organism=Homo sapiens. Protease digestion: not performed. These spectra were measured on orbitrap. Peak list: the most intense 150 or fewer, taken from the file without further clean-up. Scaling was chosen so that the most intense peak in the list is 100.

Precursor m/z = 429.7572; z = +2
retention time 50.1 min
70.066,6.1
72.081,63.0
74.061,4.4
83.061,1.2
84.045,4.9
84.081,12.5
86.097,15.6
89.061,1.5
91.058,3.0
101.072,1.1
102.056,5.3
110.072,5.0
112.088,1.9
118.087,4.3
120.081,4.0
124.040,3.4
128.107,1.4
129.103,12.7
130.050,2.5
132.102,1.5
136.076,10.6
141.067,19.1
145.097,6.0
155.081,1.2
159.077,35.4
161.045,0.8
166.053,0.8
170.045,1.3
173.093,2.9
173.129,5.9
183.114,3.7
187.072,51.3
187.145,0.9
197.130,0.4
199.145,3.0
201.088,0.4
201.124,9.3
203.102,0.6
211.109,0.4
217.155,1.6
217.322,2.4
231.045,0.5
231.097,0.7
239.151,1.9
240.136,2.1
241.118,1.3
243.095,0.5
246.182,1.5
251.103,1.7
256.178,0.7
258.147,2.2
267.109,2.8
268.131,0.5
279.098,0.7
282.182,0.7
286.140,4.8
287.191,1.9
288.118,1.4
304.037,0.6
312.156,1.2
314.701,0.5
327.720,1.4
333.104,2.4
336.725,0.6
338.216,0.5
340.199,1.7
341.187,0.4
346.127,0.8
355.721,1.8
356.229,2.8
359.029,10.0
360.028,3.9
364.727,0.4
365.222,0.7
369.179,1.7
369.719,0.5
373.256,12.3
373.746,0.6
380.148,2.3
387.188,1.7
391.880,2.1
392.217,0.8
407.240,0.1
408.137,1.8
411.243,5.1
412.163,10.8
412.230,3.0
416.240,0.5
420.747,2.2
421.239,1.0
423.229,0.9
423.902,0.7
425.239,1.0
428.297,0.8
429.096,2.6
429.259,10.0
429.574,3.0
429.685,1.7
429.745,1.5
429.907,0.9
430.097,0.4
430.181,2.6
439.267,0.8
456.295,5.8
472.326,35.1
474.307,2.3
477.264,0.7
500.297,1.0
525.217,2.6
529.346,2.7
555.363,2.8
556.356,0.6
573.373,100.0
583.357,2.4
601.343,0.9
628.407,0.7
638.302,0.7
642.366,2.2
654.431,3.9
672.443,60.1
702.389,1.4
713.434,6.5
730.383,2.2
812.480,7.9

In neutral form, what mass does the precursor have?
Applying (m/z − 1.00728) × 2 yields 857.500 Da.

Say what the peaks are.
  118.087 y(1)+ +V
  217.155 y(2)+ +V
  373.256 y(3)+ +R
  472.326 y(4)+ +V
  573.373 y(5)+ +T
  287.191 y(5)++
  672.443 y(6)+ +V
  336.725 y(6)++
  187.072 b(2)+ +GE
  286.140 b(3)+ +V
  387.188 b(4)+ +T
  642.366 b(6)+ +VR
  199.145 y(2)-H2O+
  356.229 y(3)-NH3+
  555.363 y(5)-H2O+
  654.431 y(6)-H2O+
  327.720 y(6)-H2O++
  268.131 b(3)-H2O+
  369.179 b(4)-H2O+
  159.077 a(2)+
  258.147 a(3)+
  173.129 internal VT-CO
  183.114 internal VT-H2O
  201.124 internal VT
  256.178 internal VR
  456.295 internal VTVR
  72.081 imm. V
  74.061 imm. T
  84.045 imm. E-H2O
  102.056 imm. E
  112.088 imm. R-NH3

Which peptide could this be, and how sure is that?
GEVTVRVV, 99%

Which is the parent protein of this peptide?
Histone acetyltransferase p300 (EP300, Q09472), residues 1319 to 1326.

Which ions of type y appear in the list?
y1, y2, y3, y4, y5 and y6.